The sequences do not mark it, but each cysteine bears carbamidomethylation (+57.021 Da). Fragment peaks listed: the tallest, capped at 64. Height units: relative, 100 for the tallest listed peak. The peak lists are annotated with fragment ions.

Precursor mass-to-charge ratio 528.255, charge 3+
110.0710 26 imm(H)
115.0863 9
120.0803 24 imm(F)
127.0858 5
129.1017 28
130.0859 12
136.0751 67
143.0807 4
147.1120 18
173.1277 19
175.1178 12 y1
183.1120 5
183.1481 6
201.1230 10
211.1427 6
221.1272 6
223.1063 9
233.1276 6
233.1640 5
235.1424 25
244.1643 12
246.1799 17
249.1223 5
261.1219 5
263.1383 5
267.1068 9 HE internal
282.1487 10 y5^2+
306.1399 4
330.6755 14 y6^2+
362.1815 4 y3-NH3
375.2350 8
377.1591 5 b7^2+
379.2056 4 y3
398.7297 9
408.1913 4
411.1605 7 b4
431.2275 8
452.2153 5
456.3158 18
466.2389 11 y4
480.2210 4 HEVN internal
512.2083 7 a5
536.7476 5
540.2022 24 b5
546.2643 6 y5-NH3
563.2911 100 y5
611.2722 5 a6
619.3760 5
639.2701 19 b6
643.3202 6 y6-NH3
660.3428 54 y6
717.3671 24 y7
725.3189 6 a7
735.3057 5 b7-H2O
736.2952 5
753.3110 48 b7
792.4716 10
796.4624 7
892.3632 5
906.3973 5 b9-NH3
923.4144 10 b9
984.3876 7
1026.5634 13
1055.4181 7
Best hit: DGTHEVNIGPPSFGR
Match probability: 90%
PTMs: none | Formula: C68H103N21O23 | Calculated monoisotopic mass: 1581.7536 Da | Matched intensity: 53% | Bond coverage: 10 of 14 | Taxon: Mytilus edulis | Precursor neutral mass: 1581.743 Da | Residues whose order the peaks leave open: D1-H4, F13-G14

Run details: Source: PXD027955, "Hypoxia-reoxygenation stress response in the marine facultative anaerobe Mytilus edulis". Species sampled: Mytilus edulis. Recorded for this sample: material: digestive gland mitochondria; extract: phosphoprotein enrichment; treatment: normoxic control. Enzyme used for proteolysis: trypsin. Recorded on Q Exactive.